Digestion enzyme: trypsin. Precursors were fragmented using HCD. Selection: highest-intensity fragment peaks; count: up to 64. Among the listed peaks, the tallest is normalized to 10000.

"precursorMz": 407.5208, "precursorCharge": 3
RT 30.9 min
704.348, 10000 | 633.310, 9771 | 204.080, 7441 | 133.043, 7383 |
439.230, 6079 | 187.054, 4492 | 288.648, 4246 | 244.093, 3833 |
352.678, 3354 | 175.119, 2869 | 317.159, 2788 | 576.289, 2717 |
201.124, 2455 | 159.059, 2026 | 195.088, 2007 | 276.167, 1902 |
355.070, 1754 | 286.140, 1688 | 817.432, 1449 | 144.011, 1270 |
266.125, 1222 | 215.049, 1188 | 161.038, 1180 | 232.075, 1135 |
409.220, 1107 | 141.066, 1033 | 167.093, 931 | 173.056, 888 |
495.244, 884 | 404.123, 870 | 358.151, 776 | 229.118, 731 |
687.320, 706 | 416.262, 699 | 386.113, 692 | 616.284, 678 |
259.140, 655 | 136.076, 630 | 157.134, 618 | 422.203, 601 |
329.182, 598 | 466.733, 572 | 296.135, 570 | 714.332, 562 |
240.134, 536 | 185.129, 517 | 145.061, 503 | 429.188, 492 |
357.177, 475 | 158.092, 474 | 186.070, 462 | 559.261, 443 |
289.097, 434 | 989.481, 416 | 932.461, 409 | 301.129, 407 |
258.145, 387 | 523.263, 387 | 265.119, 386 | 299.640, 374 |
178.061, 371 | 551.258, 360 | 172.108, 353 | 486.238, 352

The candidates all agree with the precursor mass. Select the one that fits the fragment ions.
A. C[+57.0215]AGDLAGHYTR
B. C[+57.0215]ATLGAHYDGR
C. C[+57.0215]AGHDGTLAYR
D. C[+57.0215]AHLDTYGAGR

Choice A (C[+57.0215]AGDLAGHYTR). Matched b and y fragment ions: 18 for A, 4 for B, 8 for C and 5 for D.

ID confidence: secure
Fragment annotation: 133.04 [a1]; 136.08 [immonium Y]; 145.06 [int. GD-CO]; 157.13 [int. LA-CO]; 158.09 [y1-NH3]; 167.09 [int. GH-CO]; 173.06 [int. GD]; 175.12 [y1]; 185.13 [int. LA]; 195.09 [int. GH]; 201.12 [int. DL-CO]; 204.08 [a2]; 229.12 [int. DL]; 232.08 [b2]; 244.09 [int. AGD]; 259.14 [y2-NH3]; 265.12 [int. YT]; 266.13 [int. AGH]; 276.17 [y2]; 286.14 [int. GDL]; 288.65 [y4++]; 289.10 [b3]; 301.13 [int. HY]; 317.16 [y5++]; 352.68 [y6++]; 357.18 [int. AGDL]; 358.15 [int. GHY]; 386.11 [b4-H2O]; 404.12 [b4]; 409.22 [y7++]; 422.20 [y3-NH3]; 429.19 [int. AGHY]; 439.23 [y3]; 466.73 [y8++]; 486.24 [y9-H2O++]; 495.24 [y9++]; 559.26 [y4-NH3]; 576.29 [y4]; 616.28 [y5-NH3]; 633.31 [y5]; 687.32 [y6-NH3]; 704.35 [y6]; 817.43 [y7]; 932.46 [y8]; 989.48 [y9]